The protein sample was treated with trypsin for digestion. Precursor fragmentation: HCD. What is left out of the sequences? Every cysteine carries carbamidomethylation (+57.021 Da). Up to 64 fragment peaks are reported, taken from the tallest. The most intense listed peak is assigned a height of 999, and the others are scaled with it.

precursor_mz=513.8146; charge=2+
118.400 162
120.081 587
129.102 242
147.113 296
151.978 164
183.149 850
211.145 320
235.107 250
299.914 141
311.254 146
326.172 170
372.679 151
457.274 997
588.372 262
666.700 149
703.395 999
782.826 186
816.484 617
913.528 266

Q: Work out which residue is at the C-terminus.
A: Lysine, i.e. K.

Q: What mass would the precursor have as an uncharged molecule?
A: Neutral mass: 1025.615 Da; formula: (m/z − 1.00728) × 2.

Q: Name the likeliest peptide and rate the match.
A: IPIN[Deamidated]KALEK (98%)

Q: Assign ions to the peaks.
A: y1-H2O at 129.102 | y1 at 147.113 | a2 at 183.149 | b2 at 211.145 | PIN[Deamidated] internal at 326.172 | y8++ at 457.274 | y5 at 588.372 | y6 at 703.395 | y7 at 816.484 | y8 at 913.528

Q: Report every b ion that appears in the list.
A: b2.

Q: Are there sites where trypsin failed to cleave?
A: 1 found, after K5.